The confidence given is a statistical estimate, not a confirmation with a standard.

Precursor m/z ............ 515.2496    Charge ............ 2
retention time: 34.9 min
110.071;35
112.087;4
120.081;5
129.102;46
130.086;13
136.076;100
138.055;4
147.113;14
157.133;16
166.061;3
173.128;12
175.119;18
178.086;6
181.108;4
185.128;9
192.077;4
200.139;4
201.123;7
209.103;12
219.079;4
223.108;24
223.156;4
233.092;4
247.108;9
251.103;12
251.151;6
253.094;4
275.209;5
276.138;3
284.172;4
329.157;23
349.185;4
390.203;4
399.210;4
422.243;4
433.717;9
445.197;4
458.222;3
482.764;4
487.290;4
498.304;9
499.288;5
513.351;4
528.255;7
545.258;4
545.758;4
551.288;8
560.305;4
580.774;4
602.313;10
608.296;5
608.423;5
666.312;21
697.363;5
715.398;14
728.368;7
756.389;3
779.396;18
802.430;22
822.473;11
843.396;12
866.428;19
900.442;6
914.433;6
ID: YSLDEM(ox)KK [very strong, 99%]
Mods: oxidation on M6
Molecular formula: C44H72N10O16S
Monoisotopic mass: 1028.4848 Da
Error: -0.2 ppm
Share of listed intensity explained: 52%
Bond coverage: 7 of 7
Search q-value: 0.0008
Labelled peaks:
m/z 147.113: y1
m/z 275.209: y2
m/z 422.243: y3
m/z 551.288: y4
m/z 666.312: y5
m/z 779.396: y6
m/z 390.203: y6(2+)
m/z 866.428: y7
m/z 433.717: y7(2+)
m/z 251.103: b2
m/z 129.102: y1-H2O
m/z 130.086: y1-NH3
m/z 487.290: y4-CH4SO
m/z 602.313: y5-CH4SO
m/z 715.398: y6-CH4SO
m/z 802.430: y7-CH4SO
m/z 233.092: b2-H2O
m/z 223.108: a2
m/z 136.076: imm(Y)

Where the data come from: The enzyme used for digestion was trypsin. These are HCD spectra acquired on Orbitrap Exploris 480.